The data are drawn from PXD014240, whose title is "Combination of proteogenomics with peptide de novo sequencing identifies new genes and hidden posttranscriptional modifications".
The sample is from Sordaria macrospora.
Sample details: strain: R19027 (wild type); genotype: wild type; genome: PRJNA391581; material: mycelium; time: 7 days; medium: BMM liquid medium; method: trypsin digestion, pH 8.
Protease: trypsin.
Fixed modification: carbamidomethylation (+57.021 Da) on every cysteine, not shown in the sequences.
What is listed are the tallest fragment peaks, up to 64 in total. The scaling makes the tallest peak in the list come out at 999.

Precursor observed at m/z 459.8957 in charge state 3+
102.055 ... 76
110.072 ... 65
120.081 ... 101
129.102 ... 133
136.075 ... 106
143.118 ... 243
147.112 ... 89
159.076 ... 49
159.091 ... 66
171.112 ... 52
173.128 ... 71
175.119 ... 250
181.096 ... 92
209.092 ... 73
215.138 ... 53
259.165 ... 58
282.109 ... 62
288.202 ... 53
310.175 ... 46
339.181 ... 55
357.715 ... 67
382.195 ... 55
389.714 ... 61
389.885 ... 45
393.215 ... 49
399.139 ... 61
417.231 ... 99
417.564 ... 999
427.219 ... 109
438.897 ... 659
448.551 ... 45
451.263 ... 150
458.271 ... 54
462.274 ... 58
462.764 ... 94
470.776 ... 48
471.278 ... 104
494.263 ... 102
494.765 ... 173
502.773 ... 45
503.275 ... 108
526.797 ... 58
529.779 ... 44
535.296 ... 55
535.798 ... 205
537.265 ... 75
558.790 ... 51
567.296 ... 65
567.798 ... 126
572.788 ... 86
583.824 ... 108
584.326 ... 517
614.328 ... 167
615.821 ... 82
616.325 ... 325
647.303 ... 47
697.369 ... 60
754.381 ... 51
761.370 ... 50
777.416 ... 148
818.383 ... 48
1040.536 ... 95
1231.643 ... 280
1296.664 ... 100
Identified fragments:
y1: 175.12
y5: 777.42
y9-CH4SO++: 583.82
y7-NH3++: 494.26
b2-CH4SO: 181.10
y9++: 615.82
immonium E: 102.06
b5-CH4SO: 537.27
immonium W: 159.09
y8++: 567.30
y8-CH4SO++: 535.30
y8-NH3++: 558.79
y7-CH4SO++: 470.78
y4-NH3: 647.30
y7++: 502.77
Peptide call: M[Oxidation]PEQVLWM[Oxidation]RR
Est. probability: 0.90
Lower-ranked matches: -
Chemical formula: C59H96N18O16S2
Calculated monoisotopic mass: 1376.6693 Da
Share of listed intensity explained: 17%
Bonds covered: 5 of 9
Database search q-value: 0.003
Protein: Ribosomal protein L19 (SMACR_12706, A0A8S8ZZE1)
Measured neutral mass: 1376.665 Da